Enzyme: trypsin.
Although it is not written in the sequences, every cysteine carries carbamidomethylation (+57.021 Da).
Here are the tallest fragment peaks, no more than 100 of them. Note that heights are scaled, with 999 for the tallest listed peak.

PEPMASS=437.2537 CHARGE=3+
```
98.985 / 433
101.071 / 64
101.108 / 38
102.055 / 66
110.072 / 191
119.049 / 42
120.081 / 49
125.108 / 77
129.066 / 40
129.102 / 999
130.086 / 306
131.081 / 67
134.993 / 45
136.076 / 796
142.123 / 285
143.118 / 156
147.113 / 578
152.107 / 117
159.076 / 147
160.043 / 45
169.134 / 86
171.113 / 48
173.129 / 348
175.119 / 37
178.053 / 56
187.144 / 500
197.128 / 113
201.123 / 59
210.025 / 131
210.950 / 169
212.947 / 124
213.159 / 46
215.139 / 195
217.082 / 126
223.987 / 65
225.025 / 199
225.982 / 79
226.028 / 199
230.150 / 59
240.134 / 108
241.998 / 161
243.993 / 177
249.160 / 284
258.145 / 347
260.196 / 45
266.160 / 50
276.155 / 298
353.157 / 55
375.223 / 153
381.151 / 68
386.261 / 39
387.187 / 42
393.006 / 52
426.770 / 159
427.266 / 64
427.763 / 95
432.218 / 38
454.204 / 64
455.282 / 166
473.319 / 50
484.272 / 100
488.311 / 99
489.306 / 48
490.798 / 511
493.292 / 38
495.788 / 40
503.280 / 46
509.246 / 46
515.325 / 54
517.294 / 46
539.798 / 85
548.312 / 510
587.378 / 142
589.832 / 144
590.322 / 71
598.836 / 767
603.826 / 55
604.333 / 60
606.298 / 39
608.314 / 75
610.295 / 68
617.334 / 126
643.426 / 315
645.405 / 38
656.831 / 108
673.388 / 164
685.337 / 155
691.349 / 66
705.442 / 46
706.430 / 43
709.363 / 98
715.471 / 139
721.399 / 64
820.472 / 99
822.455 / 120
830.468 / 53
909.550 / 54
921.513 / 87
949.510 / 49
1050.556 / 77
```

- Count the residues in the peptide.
  Number of residues: 12.

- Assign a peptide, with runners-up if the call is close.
  LTDAGHKVIVEK [99%]

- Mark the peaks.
  Imm-K: 101.108
Imm-E: 102.055
Imm-H: 110.072
y1-18: 129.102
y1-17: 130.086
y1: 147.113
a2: 187.144
b2-18: 197.128
b2: 215.139
y2-18: 258.145
y2: 276.155
y3: 375.223
int. DAGH: 381.151
y7^2: 426.770
y8^2: 455.282
y4: 488.311
y9^2: 490.798
y10-17^2: 539.798
y10^2: 548.312
y5: 587.378
y11-18^2: 589.832
y11-17^2: 590.322
y11^2: 598.836
y6: 715.471
b8: 822.455
y8: 909.550

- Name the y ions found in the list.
  y1, y2, y3, y4, y5, y6, y7, y8, y9, y10 and y11.

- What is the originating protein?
  Alanine dehydrogenase 1 (ald1, P63478), residues 26 to 37.

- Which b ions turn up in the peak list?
  b2 and b8.